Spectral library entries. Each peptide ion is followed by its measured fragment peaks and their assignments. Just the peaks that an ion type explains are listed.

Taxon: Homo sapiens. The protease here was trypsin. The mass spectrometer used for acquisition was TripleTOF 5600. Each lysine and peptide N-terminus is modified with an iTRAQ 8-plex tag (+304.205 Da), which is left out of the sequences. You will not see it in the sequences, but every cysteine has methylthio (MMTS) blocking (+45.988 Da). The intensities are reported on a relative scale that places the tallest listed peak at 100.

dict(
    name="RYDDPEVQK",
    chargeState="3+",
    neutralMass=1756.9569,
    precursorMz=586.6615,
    ms2=[(451.32, 28, "y1"), (476.25, 4, "b5++"), (562.35, 18, "y2-NH3"), (579.37, 12, "y2"), (678.46, 12, "y3"), (722.39, 6, "b3-NH3"), (739.41, 13, "b3"), (836.42, 7, "b4-H2O"), (837.42, 10, "b4-NH3"), (854.43, 100, "b4"), (904.56, 33, "y5"), (1052.54, 4, "a6"), (1080.54, 17, "b6"), (1179.61, 5, "b7"), (1757.98, 40, "precursor")]
)
Assignment confidence: 0.99

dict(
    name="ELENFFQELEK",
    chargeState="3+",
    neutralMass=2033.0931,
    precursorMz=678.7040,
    ms2=[(434.26, 59, "b1"), (451.32, 100, "y1"), (547.34, 27, "b2"), (562.35, 20, "y2-H2O"), (580.36, 65, "y2"), (676.38, 43, "b3"), (693.44, 29, "y3"), (790.42, 98, "b4"), (822.48, 21, "y4"), (909.50, 21, "a5"), (933.53, 7, "y5-NH3"), (937.49, 68, "b5"), (1084.56, 21, "b6"), (1212.61, 7, "b7"), (1341.65, 5, "b8")]
)
Assignment confidence: 0.99

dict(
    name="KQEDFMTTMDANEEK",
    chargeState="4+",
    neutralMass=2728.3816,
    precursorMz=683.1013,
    ms2=[(104.05, 15, "imm. M"), (205.10, 7, "int MT-CO"), (216.10, 5, "int NE-CO"), (233.10, 5, "int MT"), (244.10, 9, "int NE"), (247.08, 10, "int MD"), (305.21, 13, "cleaved tag"), (348.12, 7, "int TMD"), (433.30, 9, "b2++"), (451.32, 100, "y1"), (562.35, 15, "y2-H2O"), (580.36, 47, "y2"), (691.39, 8, "y3-H2O"), (709.40, 15, "y3"), (737.51, 10, "b1"), (805.43, 5, "y4-H2O"), (806.42, 11, "y4-NH3"), (823.44, 12, "y4"), (994.60, 8, "b3"), (1109.64, 41, "b4"), (1256.71, 21, "b5"), (1387.75, 13, "b6"), (1470.79, 10, "b7-H2O"), (1488.80, 8, "b7"), (1571.83, 16, "b8-H2O"), (1589.86, 6, "b8"), (1835.91, 22, "b10")]
)
Assignment confidence: 0.99

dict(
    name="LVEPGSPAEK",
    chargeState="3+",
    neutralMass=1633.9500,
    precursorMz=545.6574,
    ms2=[(298.14, 15, "int PAE"), (374.73, 18, "y4++"), (390.30, 13, "a1"), (409.24, 13, "y5-H2O++"), (418.29, 100, "b1"), (451.31, 90, "y1"), (517.36, 30, "b2"), (563.33, 13, "y2-NH3"), (580.36, 61, "y2"), (646.41, 56, "b3"), (651.40, 29, "y3"), (748.45, 46, "y4"), (892.52, 8, "y6")]
)
Assignment confidence: 0.99

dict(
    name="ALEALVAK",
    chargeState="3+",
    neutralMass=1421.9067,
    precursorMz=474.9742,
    ms2=[(305.21, 32, "cleaved tag"), (376.25, 59, "b1"), (451.32, 100, "y1"), (489.33, 32, "b2"), (522.35, 61, "y2"), (618.38, 68, "b3"), (661.42, 13, "a4"), (689.41, 82, "b4"), (802.50, 32, "b5")]
)
Assignment confidence: 0.99